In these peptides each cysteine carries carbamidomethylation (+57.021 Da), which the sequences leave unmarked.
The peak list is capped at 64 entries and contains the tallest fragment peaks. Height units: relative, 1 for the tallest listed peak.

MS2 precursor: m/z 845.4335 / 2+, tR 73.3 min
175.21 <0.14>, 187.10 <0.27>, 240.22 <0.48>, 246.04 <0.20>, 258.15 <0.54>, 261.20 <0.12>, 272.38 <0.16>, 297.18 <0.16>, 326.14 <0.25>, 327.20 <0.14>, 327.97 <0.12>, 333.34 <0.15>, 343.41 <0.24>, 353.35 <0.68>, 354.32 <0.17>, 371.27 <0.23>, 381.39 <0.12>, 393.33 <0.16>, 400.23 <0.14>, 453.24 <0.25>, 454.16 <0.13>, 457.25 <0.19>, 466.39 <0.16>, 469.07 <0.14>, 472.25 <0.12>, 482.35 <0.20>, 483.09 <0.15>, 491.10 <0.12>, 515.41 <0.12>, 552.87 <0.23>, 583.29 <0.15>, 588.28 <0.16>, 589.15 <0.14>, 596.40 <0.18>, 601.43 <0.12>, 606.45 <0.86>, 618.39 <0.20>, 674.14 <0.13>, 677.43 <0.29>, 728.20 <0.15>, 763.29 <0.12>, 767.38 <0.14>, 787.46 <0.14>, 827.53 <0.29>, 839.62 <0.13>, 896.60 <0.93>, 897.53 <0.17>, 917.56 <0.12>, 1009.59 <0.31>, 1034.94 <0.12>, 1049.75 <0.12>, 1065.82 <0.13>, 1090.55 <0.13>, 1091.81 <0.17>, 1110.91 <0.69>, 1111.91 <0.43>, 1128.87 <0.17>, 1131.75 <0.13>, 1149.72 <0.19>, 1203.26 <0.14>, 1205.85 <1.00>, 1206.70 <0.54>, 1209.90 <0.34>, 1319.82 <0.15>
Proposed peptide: YGPYVTLGNENPPLR
Confidence: 0.99
Other candidates: none found
Calculated monoisotopic mass: 1688.8522 Da; Error: +0.1 ppm; Matched intensity: 24%; Cleavages seen: 8 of 14; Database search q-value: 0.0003; Protein's organism: Deinococcus radiodurans
Assigned peaks: y1 175.21 | a4 453.24 | y4 482.35 | y5 596.40 | y7 839.62 | y8 896.60 | y8 13C 897.53 | y9 1009.59 | y10 1110.91 | y10 13C 1111.91 | y11 1209.90

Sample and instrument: The analysed material came from Deinococcus radiodurans R1 = ATCC 13939 = DSM 20539. Recorded for this sample: strain: R1 (ATCC 13939); material: whole-cell lysate; genotype: wild type; treatment: 8-oxoG-modified RNA bait; medium: TGY; time: harvested at OD600 0.8; extract: RNA affinity pull-down eluate. The protease used was trypsin. Method used for fragmentation: HCD. Fragments were measured at unit resolution, so match them within 0.5 m/z.